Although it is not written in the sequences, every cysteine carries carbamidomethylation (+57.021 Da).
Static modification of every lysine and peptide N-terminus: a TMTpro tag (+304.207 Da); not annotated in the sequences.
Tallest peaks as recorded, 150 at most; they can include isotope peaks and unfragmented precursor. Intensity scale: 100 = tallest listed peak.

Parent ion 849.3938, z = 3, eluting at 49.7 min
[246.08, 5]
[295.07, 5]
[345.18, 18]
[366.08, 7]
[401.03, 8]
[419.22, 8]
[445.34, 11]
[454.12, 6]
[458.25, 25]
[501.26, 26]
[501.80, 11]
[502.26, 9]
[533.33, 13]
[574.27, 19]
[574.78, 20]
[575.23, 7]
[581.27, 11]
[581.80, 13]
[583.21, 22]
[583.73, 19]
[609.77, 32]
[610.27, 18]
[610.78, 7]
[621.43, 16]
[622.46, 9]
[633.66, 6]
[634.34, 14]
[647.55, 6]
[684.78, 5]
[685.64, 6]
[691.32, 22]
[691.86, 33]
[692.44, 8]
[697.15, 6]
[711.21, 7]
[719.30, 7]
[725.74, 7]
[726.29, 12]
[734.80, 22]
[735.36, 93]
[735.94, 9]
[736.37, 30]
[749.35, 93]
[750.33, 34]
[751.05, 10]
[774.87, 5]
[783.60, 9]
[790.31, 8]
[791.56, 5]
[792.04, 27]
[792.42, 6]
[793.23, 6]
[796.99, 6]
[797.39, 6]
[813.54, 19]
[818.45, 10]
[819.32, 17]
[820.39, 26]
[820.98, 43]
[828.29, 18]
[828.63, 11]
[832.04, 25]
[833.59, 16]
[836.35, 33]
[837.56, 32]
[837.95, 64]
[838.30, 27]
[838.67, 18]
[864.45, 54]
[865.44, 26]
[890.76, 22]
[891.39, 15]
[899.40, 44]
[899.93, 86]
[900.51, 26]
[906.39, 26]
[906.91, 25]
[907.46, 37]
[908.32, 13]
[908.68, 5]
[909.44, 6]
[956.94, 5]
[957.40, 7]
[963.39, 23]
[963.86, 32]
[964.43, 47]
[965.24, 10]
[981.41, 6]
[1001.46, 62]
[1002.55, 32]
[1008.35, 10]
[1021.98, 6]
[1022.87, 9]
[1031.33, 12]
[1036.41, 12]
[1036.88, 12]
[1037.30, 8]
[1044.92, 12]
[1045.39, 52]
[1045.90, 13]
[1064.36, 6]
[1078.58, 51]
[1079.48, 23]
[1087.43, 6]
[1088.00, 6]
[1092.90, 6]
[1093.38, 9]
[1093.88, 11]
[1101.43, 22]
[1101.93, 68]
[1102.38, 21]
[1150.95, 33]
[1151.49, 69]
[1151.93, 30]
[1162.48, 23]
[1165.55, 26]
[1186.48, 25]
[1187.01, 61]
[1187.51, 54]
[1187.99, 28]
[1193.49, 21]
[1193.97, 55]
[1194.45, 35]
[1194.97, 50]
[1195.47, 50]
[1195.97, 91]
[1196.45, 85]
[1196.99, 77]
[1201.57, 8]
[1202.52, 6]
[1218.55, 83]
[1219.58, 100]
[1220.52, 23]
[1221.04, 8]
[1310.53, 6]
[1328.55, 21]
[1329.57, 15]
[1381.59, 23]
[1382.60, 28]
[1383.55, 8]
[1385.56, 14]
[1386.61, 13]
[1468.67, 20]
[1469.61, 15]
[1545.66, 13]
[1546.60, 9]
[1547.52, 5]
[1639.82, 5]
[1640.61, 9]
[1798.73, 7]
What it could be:
1) NNTDSAGNSYGCHENYLVAR, probability 99%
Formula: C99[13C]7H161N31[15N]2O38S | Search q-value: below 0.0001 | From protein: Pup--protein ligase (pafA, A0ABY3WNA6) | Position in protein: 111-130 | Taxon: Streptomyces formicae | Order taken from the database: none
Fragment annotation:
| m/z | ion |
|---|---|
| 735.36 | y6 |
| 749.35 | b4 |
| 1218.55 | y10 |
| 1151.49 | b18^2 |
| 1101.93 | b17^2 |
| 1001.46 | y8 |
| 1187.01 | b19^2 |
| 864.45 | y7 |
| 1045.39 | b16^2 |
| 1078.58 | b8 |
| 964.43 | b7 |
| 899.40 | y16^2 |
| 907.46 | b6 |
| 750.33 | b4 M+1 |
| 836.35 | b5 |
| 1002.55 | y8 M+1 |
| 963.86 | b15^2 |
| 609.77 | y10^2 |
| 792.04 | y13^2 |
| 820.39 | y14^2 |
| 1165.55 | b9 |
| 501.26 | y8^2 |
| 865.44 | y7 M+1 |
| 906.39 | b14^2 |
| 458.25 | y4 |
| 1079.48 | b8 M+1 |
| 1381.59 | y11 |
| 734.80 | y12^2 |
| 691.32 | y11^2 |
| 1328.55 | b10 |
| 1468.67 | y12 |
| 345.18 | y3 |
| 819.32 | b5-NH3 |
| 621.43 | y5 |
| 1469.61 | y12 M+1 |
| 1329.57 | b10 M+1 |
| 1385.56 | b11 |
| 634.34 | b3 |
| 1386.61 | b11 M+1 |
| 908.32 | b6 M+1 |
| 1545.66 | b12 |
| 533.33 | b2 |
| 581.27 | y9^2 |
| 818.45 | b5-H2O |
| 965.24 | b7 M+1 |
| 1546.60 | b12 M+1 |
| 419.22 | b1 |
| 1201.57 | y10-NH3 |
| 957.40 | y17^2 |
| 1064.36 | y19^2 |
| 1202.52 | y10-NH3 M+1 |
| 1310.53 | b10-H2O |
| 1639.82 | y14 |
| 246.08 | y2 |

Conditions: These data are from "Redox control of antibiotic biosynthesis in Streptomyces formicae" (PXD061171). Sample from Streptomyces formicae. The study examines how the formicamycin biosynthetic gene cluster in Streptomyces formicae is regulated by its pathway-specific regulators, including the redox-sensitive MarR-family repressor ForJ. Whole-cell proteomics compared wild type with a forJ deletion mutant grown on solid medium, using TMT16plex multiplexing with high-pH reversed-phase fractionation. Sample details: material: whole-cell biomass; medium: SFM agar; time: 5 days growth. Proteolysis was carried out with trypsin. Recorded with CID fragmentation (instrument: Orbitrap Eclipse). MS2 resolution: low (0.5 m/z tolerance).